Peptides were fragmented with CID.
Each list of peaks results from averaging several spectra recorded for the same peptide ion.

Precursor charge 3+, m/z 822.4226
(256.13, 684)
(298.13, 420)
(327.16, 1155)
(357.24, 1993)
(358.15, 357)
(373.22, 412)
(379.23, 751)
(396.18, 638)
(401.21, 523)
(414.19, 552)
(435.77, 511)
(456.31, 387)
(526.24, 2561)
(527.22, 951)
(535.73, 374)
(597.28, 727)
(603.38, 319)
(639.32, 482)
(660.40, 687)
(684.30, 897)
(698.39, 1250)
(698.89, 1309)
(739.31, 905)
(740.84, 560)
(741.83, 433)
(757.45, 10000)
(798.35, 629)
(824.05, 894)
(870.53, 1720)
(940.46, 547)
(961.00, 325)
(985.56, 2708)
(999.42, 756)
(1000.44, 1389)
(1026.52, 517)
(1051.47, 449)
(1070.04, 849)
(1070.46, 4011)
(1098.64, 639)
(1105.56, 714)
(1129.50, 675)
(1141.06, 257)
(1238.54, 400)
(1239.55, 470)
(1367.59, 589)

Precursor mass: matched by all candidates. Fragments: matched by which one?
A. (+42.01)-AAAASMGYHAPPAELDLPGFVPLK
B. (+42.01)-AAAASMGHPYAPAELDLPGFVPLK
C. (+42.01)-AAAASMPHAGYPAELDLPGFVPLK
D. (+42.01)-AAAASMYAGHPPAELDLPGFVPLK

B, sequence (+42.01)-AAAASMGHPYAPAELDLPGFVPLK.

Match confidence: 99%
Fragment annotation: 256.13 is b3, 298.13 is internal PAE, 327.16 is b4, 357.24 is y3, 358.15 is internal ELD, 379.23 is y7^2, 396.18 is b5-H2O, 401.21 is internal PGFV, 414.19 is b5, 435.77 is y8^2, 456.31 is y4, 526.24 is internal PAELD, 527.22 is b6-H2O, 535.73 is b11^2, 603.38 is y5, 639.32 is internal PAELDL, 660.40 is y6, 684.30 is b14^2, 698.39 is y13^2, 698.89 is y13^2 M+1, 739.31 is b8, 740.84 is b15^2, 757.45 is y7, 798.35 is b16^2, 870.53 is y8, 961.00 is y18^2, 985.56 is y9, 999.42 is b10, 1026.52 is y19^2, 1070.04 is y20^2, 1070.46 is b11, 1098.64 is y10, 1105.56 is y21^2, 1141.06 is y22^2, 1238.54 is b13, 1239.55 is b13 M+1, 1367.59 is b14